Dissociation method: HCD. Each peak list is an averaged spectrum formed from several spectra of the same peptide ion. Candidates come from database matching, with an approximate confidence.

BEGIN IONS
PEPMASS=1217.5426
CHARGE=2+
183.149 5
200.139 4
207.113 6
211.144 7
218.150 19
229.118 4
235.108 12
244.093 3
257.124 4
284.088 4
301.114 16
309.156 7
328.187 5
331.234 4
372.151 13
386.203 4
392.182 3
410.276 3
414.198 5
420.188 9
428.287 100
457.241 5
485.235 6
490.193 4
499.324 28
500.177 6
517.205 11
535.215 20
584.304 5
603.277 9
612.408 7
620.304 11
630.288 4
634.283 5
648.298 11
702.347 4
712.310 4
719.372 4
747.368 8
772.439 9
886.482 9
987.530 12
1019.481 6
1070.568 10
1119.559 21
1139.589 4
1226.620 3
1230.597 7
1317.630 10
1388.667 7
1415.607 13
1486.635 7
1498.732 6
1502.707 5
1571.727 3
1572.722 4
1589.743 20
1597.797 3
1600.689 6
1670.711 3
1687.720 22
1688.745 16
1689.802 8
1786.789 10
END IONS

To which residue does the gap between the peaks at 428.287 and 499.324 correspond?
The residue matching the gap of 71.037 is alanine (A), residue mass 71.037.

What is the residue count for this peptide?
The peptide is 22 residues long.

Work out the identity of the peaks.
218.150 = y2 | 331.234 = y3 | 428.287 = y4 | 499.324 = y5 | 612.408 = y6 | 772.439 = y7 | 886.482 = y8 | 987.530 = y9 | 1415.607 = y12 | 1486.635 = y13 | 1600.689 = y14 | 1687.720 = y15 | 1786.789 = y16 | 235.108 = b2 | 420.188 = b4 | 535.215 = b5 | 648.298 = b6 | 747.368 = b7 | 1019.481 = b10 | 200.139 = y2-H2O | 410.276 = y4-H2O | 1070.568 = y10-H3PO4 | 1230.597 = y11-H3PO4 | 1317.630 = y12-H3PO4 | 1388.667 = y13-H3PO4 | 1502.707 = y14-H3PO4 | 1589.743 = y15-H3PO4 | 517.205 = b5-H2O | 630.288 = b6-H2O | 207.113 = a2 | 620.304 = a6 | 719.372 = a7 | 183.149 = PL-CO internal | 211.144 = PL internal | 229.118 = DI internal | 244.093 = QD internal | 257.124 = AGQ internal | 301.114 = GQD internal | 328.187 = DIV internal | 372.151 = AGQD internal | 414.198 = GQDI internal | 1688.745 = y15 isotope

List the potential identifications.
YAGQDIVSNASC[Carbamidomethyl]T[Phospho]TNC[Carbamidomethyl]LAPLAK (confidence 85%); YAGQDIVSNAS[Phospho]C[Carbamidomethyl]TTNC[Carbamidomethyl]LAPLAK (confidence 5%); YAGQDIVSNASC[Carbamidomethyl]TT[Phospho]NC[Carbamidomethyl]LAPLAK (confidence 5%)
These differ only in where the modification sits.

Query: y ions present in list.
y2, y3, y4, y5, y6, y7, y8, y9, y12, y13, y14, y15 and y16.

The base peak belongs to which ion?
Assignment for m/z 428.287: y4, i.e. the last 4 residues (PLAK), charge 1+.